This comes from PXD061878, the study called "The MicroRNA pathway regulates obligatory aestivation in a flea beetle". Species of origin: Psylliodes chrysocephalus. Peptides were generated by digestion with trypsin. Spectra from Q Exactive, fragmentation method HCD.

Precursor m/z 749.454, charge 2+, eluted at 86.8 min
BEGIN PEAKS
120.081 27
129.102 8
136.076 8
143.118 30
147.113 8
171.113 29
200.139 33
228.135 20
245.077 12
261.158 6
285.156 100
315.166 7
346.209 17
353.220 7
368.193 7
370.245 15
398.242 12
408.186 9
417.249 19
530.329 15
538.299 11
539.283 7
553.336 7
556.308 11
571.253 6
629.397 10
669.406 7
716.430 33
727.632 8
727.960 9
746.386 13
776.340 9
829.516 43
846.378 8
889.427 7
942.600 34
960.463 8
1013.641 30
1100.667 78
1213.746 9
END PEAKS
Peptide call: GINISAIISVLAGAAK
Assignment confidence: very high
Theoretical neutral mass: 1496.8926 Da
Backbone bonds with an ion: 12 of 15
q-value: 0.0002
Source protein: Uncharacterized protein (PSYICH_LOCUS15704, A0A9P0DBL2)
Location: 404-419
Precursor neutral mass: 1496.893 Da
Residues the ladder does not order: G1-I2, G13-A15
Annotation:
y1-18: 129.102
a2: 143.118
y1: 147.113
b2: 171.113
y2-18: 200.139
internal IN: 228.135
b3: 285.156
internal NIS: 315.166
y4: 346.209
a4: 370.245
b4: 398.242
y5: 417.249
y6: 530.329
b6-18: 538.299
b6-17: 539.283
b6: 556.308
y7: 629.397
y8: 716.430
y9: 829.516
y10: 942.600
y11: 1013.641
y12: 1100.667
y13: 1213.746